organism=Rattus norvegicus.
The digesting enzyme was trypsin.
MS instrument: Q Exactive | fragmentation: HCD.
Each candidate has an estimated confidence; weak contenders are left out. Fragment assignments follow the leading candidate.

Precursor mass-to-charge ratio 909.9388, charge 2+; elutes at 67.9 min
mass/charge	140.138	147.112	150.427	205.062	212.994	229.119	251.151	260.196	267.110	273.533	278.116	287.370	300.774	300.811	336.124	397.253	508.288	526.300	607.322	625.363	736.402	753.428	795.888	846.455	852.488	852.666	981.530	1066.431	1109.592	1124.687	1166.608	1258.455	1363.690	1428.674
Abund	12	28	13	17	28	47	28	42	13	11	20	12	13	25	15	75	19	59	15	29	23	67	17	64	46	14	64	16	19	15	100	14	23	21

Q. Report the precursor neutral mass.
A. Using (m/z − 1.00728) × 2, the mass is 1817.863 Da.

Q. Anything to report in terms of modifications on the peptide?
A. Yep: oxidation on M6.

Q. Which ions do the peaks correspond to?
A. 147.112 -> y1 +K; 260.196 -> y2 +I; 397.253 -> y3 +H; 526.300 -> y4 +E; 625.363 -> y5 +V; 753.428 -> y6 +Q; 852.488 -> y7 +V; 981.530 -> y8 +E; 1109.592 -> y9 +Q; 1166.608 -> y10 +G; 795.888 -> y14^2; 229.119 -> b2 +LD; 1066.431 -> b10; 508.288 -> y4-H2O; 736.402 -> y6-NH3; 1363.690 -> y13-CH4SO; 205.062 -> int GM(+15.99); 251.151 -> int HI; 267.110 -> int EH

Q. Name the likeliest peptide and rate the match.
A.
  LDYGGM(+15.99)GQEVQVEHIK (high, 99%)

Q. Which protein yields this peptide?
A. Carboxymethylenebutenolidase homolog (Cmbl, Q7TP52), residues 16 to 31.

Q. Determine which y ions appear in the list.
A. y1, y2, y3, y4, y5, y6, y7, y8, y9, y10 and y14.